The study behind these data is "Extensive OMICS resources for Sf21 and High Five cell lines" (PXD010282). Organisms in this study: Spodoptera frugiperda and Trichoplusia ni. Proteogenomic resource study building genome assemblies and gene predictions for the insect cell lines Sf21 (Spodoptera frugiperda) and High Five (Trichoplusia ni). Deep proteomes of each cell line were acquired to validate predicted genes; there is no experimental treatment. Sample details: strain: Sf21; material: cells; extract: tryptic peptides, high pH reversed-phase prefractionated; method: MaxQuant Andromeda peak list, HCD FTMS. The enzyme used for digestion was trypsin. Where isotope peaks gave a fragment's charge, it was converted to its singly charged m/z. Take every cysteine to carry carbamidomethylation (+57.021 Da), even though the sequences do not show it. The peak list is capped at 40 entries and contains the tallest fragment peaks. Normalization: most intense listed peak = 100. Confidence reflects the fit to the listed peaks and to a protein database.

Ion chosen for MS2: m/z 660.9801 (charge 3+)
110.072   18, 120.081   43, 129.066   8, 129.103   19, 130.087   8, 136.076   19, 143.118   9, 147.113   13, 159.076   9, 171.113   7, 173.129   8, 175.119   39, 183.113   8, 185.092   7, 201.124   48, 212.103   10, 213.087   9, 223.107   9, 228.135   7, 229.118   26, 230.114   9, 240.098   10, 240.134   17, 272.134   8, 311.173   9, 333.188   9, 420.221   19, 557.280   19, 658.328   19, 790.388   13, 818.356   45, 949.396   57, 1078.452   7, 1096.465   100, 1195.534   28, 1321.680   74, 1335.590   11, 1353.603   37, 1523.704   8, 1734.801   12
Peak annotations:
175.119: y1 +R
333.188: y3 +GT
420.221: y4 +S
557.280: y5 +H
658.328: y6 +T
818.356: y7 +C
949.396: y8 +M
1096.465: y9 +F
1195.534: y10 +V
1353.603: y12 +GT
1523.704: y14 +GL
229.118: b2 +VE
1078.452: y9-18
1335.590: y12-18
1734.801: y16-18
201.124: a2
143.118: int GL-28
159.076: int TG
171.113: int GL
212.103: int QT-18
228.135: int GLG
230.114: int QT
110.072: immonium H
120.081: immonium F
Putative peptide: VEQTGLGTVFMCTHSGTR
Assignment confidence: confident
PTMs: only the fixed ones
Theoretical neutral mass: 1979.9193 Da
Precursor error: -0.4 ppm
Share of listed intensity explained: 72%
Observed mass: 1979.918 Da
Stretches of unproven order: V1-E2, Q3-T4, G5-L6, G7-T8, G16-T17